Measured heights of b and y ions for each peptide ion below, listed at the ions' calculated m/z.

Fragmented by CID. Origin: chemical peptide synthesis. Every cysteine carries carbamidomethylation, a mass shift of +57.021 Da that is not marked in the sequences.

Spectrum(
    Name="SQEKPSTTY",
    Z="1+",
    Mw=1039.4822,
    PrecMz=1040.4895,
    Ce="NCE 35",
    mass_to_charge=np.array([345.140,384.177,471.209,473.235,568.261,570.288,657.320,696.356,758.368,825.399,859.416,953.457]),
    h=np.array([475,22,19,225,999,96,145,693,469,371,884,17]),
    ion=["b(3)","y(3)","y(4)","b(4)","y(5)","b(5)","b(6)","y(6)","b(7)","y(7)","b(8)","y(8)"]
)

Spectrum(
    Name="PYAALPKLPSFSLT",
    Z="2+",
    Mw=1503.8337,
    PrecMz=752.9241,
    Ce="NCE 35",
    mass_to_charge=np.array([233.150,261.123,320.182,332.160,371.218,403.198,467.250,476.287,495.287,516.282,551.829,554.282,587.348,593.337,613.334,622.866,636.853,651.335,693.395,704.398,741.429,764.419,854.513,892.514,951.566,989.567,1038.598,1102.651,1173.688,1185.667,1244.725,1272.699,1385.783,1407.788]),
    h=np.array([43,51,3,118,1,192,7,1,2,487,9,5,45,21,29,30,193,166,194,8,11,17,199,18,9,999,21,95,72,58,72,73,3,4]),
    ion=["y(2)","b(2)","y(3)","b(3)","b(7)^2","b(4)","y(4)","b(9)^2","y(9)^2","b(5)","y(10)^2","y(5)","y(11)^2","b(11)^2","b(6)","y(12)^2","b(12)^2","y(6)","b(13)^2","y(13)^2","b(7)","y(7)","b(8)","y(8)","b(9)","y(9)","b(10)","y(10)","y(11)","b(11)","y(12)","b(12)","b(13)","y(13)"]
)

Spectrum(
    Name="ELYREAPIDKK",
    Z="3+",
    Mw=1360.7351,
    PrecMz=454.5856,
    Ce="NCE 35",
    mass_to_charge=np.array([138.108,147.113,195.621,243.134,252.163,275.208,300.689,336.208,346.174,381.693,390.235,400.729,406.197,430.219,478.780,486.761,503.319,544.275,560.311,562.298,600.372,608.322,616.854,671.409,691.341,762.378,800.451,972.515,1087.542]),
    h=np.array([28,25,3,14,1,324,496,429,4,80,71,6,7,30,37,10,109,219,257,10,999,105,15,8,64,94,2,2,3]),
    ion=["y(2)^2","y(1)","y(3)^2","b(2)","y(4)^2","y(2)","y(5)^2","y(6)^2","b(5)^2","b(6)^2","y(3)","y(7)^2","b(3)","b(7)^2","y(8)^2","b(8)^2","y(4)","b(9)^2","y(9)^2","b(4)","y(5)","b(10)^2","y(10)^2","y(6)","b(5)","b(6)","y(7)","b(8)","b(9)"]
)

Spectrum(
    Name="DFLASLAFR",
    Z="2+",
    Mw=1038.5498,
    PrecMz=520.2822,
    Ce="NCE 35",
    mass_to_charge=np.array([175.119,253.658,263.103,297.174,322.187,376.187,389.235,393.224,447.224,462.769,506.309,534.256,593.341,647.340,664.378,718.377,777.462,865.445]),
    h=np.array([57,1,478,1,325,493,84,406,459,25,213,103,749,199,999,243,672,58]),
    ion=["y(1)","y(4)^2","b(2)","y(5)^2","y(2)","b(3)","y(7)^2","y(3)","b(4)","y(8)^2","y(4)","b(5)","y(5)","b(6)","y(6)","b(7)","y(7)","b(8)"]
)

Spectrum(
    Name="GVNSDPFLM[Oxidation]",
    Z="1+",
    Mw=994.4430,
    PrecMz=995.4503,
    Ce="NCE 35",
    mass_to_charge=np.array([279.137,358.172,426.206,473.199,523.258,570.252,638.285,717.320,725.317,830.404,839.360,938.429]),
    h=np.array([14,56,17,42,983,7,74,193,41,999,101,2]),
    ion=["y(2)","b(4)","y(3)","b(5)","y(4)","b(6)","y(5)","b(7)","y(6)","b(8)","y(7)","y(8)"]
)

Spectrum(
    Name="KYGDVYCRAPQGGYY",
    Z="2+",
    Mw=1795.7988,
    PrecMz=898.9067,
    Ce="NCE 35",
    mass_to_charge=np.array([292.166,345.145,349.187,456.222,459.187,464.214,536.237,557.261,563.282,587.246,667.303,669.817,684.299,698.327,726.838,755.336,808.370,834.859,886.376,911.437,1042.477,1071.468,1113.515,1210.567,1234.531,1333.599,1338.626,1448.626,1452.669,1505.648,1668.711]),
    h=np.array([11,35,17,15,6,63,4,12,33,24,26,173,212,107,146,115,999,160,25,114,71,183,230,31,170,237,50,21,9,144,59]),
    ion=["b(2)","y(2)","b(3)","y(8)^2","y(4)","b(4)","y(9)^2","b(9)^2","b(5)","y(5)","y(11)^2","b(11)^2","y(6)","b(12)^2","b(13)^2","y(7)","b(14)^2","y(14)^2","b(7)","y(8)","b(8)","y(9)","b(9)","b(10)","y(10)","y(11)","b(11)","y(12)","b(13)","y(13)","y(14)"]
)

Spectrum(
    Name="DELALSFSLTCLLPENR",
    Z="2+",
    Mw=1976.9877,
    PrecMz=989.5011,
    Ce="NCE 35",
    mass_to_charge=np.array([289.162,358.161,418.204,429.198,515.257,542.282,628.341,629.314,675.348,718.864,741.425,775.406,776.383,810.924,863.415,867.466,901.456,976.499,1002.504,1077.546,1115.588,1202.620,1237.577,1349.688,1350.661,1436.720,1463.745,1549.804,1560.798,1620.841,1689.840,1733.925,1803.883,1862.968]),
    h=np.array([29,3,11,16,999,8,136,23,2,4,38,11,11,4,18,6,107,3,68,70,32,48,18,29,85,37,705,5,16,3,6,1,3,2]),
    ion=["y(2)","b(3)","y(3)","b(4)","y(4)","b(5)","y(5)","b(6)","y(11)^2","y(12)^2","y(6)","y(13)^2","b(7)","y(14)^2","b(8)","y(15)^2","y(7)","b(9)","y(8)","b(10)","y(9)","y(10)","b(11)","y(11)","b(12)","y(12)","b(13)","y(13)","b(14)","y(14)","b(15)","y(15)","b(16)","y(16)"]
)